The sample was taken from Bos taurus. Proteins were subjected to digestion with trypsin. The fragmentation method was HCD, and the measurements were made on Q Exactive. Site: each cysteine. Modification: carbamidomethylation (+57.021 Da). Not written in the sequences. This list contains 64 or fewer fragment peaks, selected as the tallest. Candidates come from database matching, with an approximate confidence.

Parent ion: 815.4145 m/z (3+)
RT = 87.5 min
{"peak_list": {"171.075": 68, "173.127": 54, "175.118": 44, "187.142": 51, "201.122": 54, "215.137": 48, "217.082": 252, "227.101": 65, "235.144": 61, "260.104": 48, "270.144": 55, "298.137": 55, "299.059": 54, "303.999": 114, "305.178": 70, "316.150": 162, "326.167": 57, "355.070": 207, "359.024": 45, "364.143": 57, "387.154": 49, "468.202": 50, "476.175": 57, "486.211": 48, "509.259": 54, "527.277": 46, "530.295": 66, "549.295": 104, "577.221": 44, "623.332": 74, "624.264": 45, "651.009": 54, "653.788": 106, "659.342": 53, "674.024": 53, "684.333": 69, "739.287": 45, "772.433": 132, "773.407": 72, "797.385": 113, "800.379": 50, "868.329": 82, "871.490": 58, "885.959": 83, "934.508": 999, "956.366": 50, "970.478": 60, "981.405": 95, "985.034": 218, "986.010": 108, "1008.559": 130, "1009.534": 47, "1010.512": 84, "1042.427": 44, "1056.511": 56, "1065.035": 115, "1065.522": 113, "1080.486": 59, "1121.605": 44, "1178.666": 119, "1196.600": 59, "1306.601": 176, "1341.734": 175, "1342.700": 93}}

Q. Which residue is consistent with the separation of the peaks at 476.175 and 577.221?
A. Subtraction gives 101.046, which matches the residue mass of threonine (T) (101.048).

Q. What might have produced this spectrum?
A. TDVCTPGGTTIYGLHVLEQGGLR (prob. 99%)

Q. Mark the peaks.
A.
| m/z | ion |
|---|---|
| 175.118 | y1 |
| 187.142 | internal TI-CO |
| 215.137 | internal TI |
| 217.082 | b2 |
| 260.104 | internal VC |
| 298.137 | b3-H2O |
| 316.150 | b3 |
| 476.175 | b4 |
| 530.295 | y5 |
| 577.221 | b5 |
| 659.342 | y6 |
| 772.433 | y7 |
| 871.490 | y8 |
| 934.508 | y18++ |
| 985.034 | y19++ |
| 1008.559 | y9 |
| 1056.511 | y20-NH3++ |
| 1065.035 | y20++ |
| 1178.666 | y11 |
| 1341.734 | y12 |

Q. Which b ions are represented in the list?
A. b2, b3, b4 and b5.

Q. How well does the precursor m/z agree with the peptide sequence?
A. m/z (calc) = 815.4128; error = +2.1 ppm.

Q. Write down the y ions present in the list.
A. y1, y5, y6, y7, y8, y9, y11, y12, y18, y19 and y20.